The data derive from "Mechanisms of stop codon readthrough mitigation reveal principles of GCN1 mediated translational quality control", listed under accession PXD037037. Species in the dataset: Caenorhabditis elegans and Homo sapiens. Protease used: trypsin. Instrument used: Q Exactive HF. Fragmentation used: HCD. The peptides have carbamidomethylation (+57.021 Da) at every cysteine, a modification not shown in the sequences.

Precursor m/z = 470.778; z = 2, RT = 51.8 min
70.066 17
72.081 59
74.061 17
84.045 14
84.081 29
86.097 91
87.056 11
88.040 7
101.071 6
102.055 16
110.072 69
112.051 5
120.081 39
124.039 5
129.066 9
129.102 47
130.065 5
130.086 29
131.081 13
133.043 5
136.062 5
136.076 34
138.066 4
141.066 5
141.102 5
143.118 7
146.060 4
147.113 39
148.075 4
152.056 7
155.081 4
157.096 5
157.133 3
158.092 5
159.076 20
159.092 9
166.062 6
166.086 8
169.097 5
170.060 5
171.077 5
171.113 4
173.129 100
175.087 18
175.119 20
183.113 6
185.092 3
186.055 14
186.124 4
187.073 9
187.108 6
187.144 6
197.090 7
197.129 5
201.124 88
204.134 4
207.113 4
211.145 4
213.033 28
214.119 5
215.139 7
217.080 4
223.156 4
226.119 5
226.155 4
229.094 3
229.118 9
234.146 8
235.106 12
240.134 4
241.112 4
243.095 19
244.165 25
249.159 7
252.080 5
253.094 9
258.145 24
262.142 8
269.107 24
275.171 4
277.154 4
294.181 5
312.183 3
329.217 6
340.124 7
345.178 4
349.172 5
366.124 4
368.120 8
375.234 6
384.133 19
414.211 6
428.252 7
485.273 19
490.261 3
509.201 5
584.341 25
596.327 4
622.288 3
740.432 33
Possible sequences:
* SLGVVGPSPK (confidence 0.99)
Modifications: none; Formula: C42H73N11O13; Calculated monoisotopic mass: 939.5389 Da; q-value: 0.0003; Source protein: Piwi-like protein ergo-1 (ergo-1, O61931); Neutral mass: 939.541 Da; Order not fixed by the main ion series: S1-L2, P7-S8
Identified fragments:
147.113	y1
244.165	y2
428.252	y4
485.273	y5
584.341	y6
740.432	y8
201.124	b2
258.145	b3
129.102	y1-H2O
130.086	y1-NH3
226.155	y2-H2O
183.113	b2-H2O
240.134	b3-H2O
173.129	a2
143.118	int LG-CO
155.081	int GP
157.096	int GV
171.113	int LG
185.092	int PS
70.066	Imm-P
72.081	Imm-V
84.081	Imm-K-NH3
86.097	Imm-L/I